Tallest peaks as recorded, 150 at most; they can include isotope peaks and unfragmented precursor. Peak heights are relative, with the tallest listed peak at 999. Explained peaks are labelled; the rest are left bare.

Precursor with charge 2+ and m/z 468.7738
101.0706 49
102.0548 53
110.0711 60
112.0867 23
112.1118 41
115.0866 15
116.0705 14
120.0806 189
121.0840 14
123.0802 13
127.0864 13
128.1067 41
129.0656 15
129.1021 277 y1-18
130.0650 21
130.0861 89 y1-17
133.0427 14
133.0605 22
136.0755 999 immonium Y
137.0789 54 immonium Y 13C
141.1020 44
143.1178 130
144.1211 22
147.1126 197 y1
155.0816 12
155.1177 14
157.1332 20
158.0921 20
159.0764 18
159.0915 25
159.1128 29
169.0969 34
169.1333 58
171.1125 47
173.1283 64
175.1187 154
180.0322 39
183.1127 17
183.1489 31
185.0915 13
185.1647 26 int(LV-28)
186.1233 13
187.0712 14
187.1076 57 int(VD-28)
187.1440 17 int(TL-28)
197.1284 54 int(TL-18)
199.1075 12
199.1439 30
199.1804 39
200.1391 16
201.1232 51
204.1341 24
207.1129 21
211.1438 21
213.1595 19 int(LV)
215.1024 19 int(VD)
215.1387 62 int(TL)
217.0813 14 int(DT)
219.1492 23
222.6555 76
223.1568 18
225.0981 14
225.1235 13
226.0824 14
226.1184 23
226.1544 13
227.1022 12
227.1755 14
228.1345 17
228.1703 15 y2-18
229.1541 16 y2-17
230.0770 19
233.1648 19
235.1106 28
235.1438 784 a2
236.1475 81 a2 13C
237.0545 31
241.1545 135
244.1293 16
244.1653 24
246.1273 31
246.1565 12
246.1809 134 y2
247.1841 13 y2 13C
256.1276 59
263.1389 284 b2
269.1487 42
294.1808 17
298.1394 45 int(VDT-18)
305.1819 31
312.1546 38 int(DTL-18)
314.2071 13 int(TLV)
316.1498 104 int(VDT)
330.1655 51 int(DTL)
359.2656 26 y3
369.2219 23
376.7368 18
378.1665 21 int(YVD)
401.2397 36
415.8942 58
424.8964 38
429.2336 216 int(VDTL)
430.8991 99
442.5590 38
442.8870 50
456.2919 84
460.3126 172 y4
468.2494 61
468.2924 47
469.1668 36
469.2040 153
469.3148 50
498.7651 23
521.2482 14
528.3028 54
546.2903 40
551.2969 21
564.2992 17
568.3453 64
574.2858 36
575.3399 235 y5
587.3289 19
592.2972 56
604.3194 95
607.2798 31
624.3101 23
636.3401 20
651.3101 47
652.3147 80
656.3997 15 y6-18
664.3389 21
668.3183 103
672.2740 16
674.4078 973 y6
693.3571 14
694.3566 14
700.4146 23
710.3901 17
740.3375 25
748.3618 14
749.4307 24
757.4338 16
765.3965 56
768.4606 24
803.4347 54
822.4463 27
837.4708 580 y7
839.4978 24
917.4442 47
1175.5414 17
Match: VYVDTLVK 99%
Monoisotopic mass: 935.5328 Da
Mass error: +0.3 ppm
Cleavages seen: 7 of 7
Observed mass: 935.533 Da
Residues whose order the peaks leave open: none

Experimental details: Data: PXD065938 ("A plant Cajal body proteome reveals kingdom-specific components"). The sample was taken from Nicotiana benthamiana. The sample: material: leaf nuclear fractions and isolated Cajal bodies; extract: fluorescence-activated sorted nuclei and particles, crosslink reversed; method: label-free, Orbitrap Exploris 480, top20 HCD; pooled peak list. Proteolysis: trypsin. Charge deconvolution was applied to those fragments whose charge was readable.